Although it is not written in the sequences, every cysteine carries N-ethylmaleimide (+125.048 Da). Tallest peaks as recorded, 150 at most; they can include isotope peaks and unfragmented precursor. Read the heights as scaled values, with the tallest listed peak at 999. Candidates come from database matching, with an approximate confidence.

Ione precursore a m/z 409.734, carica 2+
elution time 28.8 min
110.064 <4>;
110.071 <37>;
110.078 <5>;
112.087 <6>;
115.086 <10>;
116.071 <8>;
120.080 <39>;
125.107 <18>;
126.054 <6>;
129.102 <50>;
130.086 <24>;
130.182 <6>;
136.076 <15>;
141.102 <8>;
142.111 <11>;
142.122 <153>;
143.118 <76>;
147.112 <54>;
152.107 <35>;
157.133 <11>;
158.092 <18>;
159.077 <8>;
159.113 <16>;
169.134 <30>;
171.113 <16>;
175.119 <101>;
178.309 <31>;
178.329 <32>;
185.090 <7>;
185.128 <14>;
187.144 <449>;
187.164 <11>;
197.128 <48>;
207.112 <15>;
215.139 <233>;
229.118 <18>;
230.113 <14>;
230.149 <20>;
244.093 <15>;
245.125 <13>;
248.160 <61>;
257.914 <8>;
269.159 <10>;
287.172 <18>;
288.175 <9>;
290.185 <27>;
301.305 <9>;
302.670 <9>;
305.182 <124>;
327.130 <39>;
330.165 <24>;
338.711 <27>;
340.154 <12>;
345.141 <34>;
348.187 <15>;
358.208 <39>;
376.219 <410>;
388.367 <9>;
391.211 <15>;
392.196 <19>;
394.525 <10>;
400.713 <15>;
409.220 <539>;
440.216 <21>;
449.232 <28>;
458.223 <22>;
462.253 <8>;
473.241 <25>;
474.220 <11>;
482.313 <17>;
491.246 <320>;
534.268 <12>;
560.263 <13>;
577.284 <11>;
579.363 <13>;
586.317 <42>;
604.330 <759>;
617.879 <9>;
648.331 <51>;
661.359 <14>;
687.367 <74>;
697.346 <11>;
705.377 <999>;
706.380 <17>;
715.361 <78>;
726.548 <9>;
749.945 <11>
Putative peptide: ITIDAGTK
Estimated confidence: high, 99%
PTMs: none | Monoisotopic mass: 817.4545 Da | Explained intensity: 67% | Bonds covered: 7 of 7 | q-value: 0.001 | Observed mass: 817.453 Da
Annotated peaks: 129.102 = y1-H2O, 130.086 = y1-NH3, 147.112 = y1, 159.077 = int GT, 187.144 = a2, 197.128 = b2-H2O, 215.139 = b2, 229.118 = int ID, 230.113 = int AGT, 230.149 = y2-H2O, 244.093 = int DAG, 248.160 = y2, 287.172 = y3-H2O, 302.670 = y6²⁺, 305.182 = y3, 330.165 = int TID, 345.141 = int DAGT, 358.208 = y4-H2O, 376.219 = y4, 474.220 = y5-NH3, 491.246 = y5, 586.317 = y6-H2O, 604.330 = y6, 687.367 = y7-H2O, 705.377 = y7, 706.380 = y7 M+1

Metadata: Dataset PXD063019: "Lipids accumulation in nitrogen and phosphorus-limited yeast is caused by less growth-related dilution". The study's record names Yarrowia lipolytica and Rhodotorula toruloides. Sample details: strain: IFO0880; material: cells; method: label-free data-dependent acquisition, Orbitrap Fusion Lumos. The digestion used trypsin. Fragmented by HCD.